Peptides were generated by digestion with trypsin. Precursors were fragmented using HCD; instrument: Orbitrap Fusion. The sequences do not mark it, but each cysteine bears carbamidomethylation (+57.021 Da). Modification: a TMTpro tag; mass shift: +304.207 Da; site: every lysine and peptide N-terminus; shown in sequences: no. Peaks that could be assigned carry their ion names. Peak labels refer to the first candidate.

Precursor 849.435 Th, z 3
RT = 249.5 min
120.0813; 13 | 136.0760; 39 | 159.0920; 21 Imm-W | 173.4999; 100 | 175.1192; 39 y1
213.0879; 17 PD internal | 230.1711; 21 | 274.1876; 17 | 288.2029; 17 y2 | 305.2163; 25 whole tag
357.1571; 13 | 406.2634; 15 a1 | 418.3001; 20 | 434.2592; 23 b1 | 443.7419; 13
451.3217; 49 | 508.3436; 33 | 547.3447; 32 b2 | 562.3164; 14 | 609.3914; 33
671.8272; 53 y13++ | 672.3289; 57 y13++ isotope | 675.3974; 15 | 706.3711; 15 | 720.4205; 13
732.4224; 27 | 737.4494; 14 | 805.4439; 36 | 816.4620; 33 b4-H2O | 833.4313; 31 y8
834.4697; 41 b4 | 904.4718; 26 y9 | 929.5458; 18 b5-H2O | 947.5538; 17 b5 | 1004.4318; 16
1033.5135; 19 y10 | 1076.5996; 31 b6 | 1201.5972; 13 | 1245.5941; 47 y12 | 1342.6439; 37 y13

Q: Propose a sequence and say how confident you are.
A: Q[+0.9840]IWTLEQPPDEAGSAAVCLR (0.99)

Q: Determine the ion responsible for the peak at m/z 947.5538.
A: You are looking at b5 at m/z 947.5538, which corresponds to the first 5 residues (QIWTL), charge 1+.

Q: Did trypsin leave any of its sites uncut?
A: No site was missed.